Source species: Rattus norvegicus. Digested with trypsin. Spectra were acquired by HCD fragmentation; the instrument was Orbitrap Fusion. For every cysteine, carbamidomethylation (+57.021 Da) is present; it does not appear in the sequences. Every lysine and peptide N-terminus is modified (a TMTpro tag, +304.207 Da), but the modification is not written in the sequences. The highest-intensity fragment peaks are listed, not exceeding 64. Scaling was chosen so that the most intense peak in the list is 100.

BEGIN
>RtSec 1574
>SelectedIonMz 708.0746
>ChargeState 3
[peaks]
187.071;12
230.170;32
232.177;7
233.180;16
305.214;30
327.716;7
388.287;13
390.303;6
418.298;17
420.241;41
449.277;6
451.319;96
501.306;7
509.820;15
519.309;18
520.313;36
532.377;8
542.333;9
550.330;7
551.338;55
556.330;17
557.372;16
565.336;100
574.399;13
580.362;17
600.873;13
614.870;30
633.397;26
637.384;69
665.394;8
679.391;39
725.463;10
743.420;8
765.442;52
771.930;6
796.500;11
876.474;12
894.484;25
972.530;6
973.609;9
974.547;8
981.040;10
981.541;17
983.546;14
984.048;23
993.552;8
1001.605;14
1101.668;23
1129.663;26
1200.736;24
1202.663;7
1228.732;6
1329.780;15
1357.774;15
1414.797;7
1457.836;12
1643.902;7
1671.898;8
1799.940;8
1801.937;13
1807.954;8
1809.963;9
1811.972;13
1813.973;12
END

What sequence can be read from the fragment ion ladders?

With m/z 708.0746 and charge 3+, the precursor has a neutral mass of 2121.202 Da.

y series (read from the C-terminus; start 19.018, water plus a proton):
y1 451.319: +432.301 = K(+304.21)
y2 580.362: +129.043 = E
y3 637.384: +57.022 = G
y(n) 765.442: +128.058 = possibly Q, or A + G (order not shown)
y(n) 894.484: +129.042 = E
y(n) 993.552: +99.068 = V
Going from the last y ion to the whole peptide (MH+): 1128.66 = an unassigned stretch

b ladder from the N-terminus, baseline proton = 1.007:
b1 418.298: +417.291 = L/I with the terminal +304.21
b2 574.399: +156.101 = R
b(n) 1001.605: +427.206 = an unassigned stretch
b(n) 1129.663: +128.058 = Q
b(n) 1228.732: +99.069 = V
b(n) 1357.774: +129.042 = E
b(n) 1414.797: +57.023 = G
b(n) 1671.898: +257.101 = possibly A + W, or C(+57.02) + P, or E + Q (order not shown)
Step from the final b ion to the whole peptide (MH+ - H2O): 432.30 = K(+304.21)

Given the precursor mass, the b ion at 1414.797 and the y ion at 637.384 break bonds that are 71.04 apart: A

Reading, N- to C-terminus: LR(427.206 Da)QVEGAGEK (unresolved stretches are given as masses). Each L may be isoleucine.

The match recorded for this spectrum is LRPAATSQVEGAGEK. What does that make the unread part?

427.206 Da is PAATS, whose residues add up to 427.207.
Whole peptide: calculated 2121.204 Da, measured 2121.202.

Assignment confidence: 99%
What each peak is: y1 = 451.319 | y2 = 580.362 | y3 = 637.384 | y5 = 765.442 | y6 = 894.484 | y7 = 993.552 | b1 = 418.298 | b2 = 574.399 | b7 = 1001.605 | b7++ = 501.306 | b8 = 1129.663 | b8++ = 565.336 | b9 = 1228.732 | b9++ = 614.870 | b10 = 1357.774 | b10++ = 679.391 | b11 = 1414.797 | b12++ = 743.420 | b13++ = 771.930 | b14 = 1671.898 | y6-H2O = 876.474 | b2-NH3 = 557.372 | b3-NH3++ = 327.716 | b4-NH3 = 725.463 | b5-NH3 = 796.500 | b6-NH3++ = 449.277 | b8-H2O++ = 556.330 | a1 = 390.303 | a7 = 973.609 | a8 = 1101.668 | a9 = 1200.736 | a10 = 1329.780 | a14 = 1643.902 | int(EG) = 187.071 | whole tag = 305.214